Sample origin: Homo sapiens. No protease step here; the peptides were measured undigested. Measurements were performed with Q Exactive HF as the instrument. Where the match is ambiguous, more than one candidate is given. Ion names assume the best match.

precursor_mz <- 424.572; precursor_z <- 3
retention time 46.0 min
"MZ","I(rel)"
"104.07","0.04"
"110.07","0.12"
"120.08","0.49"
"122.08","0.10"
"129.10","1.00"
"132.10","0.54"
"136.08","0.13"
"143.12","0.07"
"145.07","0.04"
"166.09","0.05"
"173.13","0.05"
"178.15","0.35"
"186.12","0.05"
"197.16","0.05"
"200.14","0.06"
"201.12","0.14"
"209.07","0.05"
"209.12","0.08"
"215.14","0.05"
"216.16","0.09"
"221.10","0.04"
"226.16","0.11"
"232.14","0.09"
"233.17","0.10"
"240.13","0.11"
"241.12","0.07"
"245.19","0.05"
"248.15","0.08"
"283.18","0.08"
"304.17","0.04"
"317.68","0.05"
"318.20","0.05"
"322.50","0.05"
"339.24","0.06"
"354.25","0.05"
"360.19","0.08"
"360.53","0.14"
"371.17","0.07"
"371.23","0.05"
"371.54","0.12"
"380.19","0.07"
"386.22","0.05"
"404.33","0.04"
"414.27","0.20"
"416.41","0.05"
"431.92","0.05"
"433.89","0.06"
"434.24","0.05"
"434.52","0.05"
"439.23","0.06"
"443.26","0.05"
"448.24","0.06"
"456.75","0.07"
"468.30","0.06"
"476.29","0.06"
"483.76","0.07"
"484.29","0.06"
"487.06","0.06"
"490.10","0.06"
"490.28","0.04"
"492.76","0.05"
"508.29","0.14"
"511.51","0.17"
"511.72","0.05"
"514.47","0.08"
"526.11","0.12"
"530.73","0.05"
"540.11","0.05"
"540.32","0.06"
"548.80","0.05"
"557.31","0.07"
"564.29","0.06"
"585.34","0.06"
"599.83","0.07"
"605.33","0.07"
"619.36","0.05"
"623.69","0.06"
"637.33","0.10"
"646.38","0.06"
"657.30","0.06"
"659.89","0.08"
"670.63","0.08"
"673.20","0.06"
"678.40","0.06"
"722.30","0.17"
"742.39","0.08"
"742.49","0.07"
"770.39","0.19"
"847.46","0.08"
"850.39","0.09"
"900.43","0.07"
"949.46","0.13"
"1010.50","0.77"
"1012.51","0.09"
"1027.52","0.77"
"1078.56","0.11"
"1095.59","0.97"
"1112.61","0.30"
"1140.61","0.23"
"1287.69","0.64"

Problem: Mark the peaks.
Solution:
| m/z | ion |
|---|---|
| 132.10 | y1 |
| 245.19 | y2 |
| 371.23 | b3 |
| 508.29 | b4 |
| 637.33 | b5 |
| 456.75 | b7^2+ |
| 1027.52 | b8 |
| 1140.61 | b9 |
| 240.13 | b2-H2O |
| 241.12 | b2-NH3 |
| 490.28 | b4-H2O |
| 448.24 | b7-NH3^2+ |
| 1010.50 | b8-NH3 |
| 1112.61 | a9 |
| 380.19 | internal ELH |
| 110.07 | imm(H) |
| 120.08 | imm(F) |

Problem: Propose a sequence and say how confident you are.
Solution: KELHEKFDLL, near certain

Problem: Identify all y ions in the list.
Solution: y1 and y2.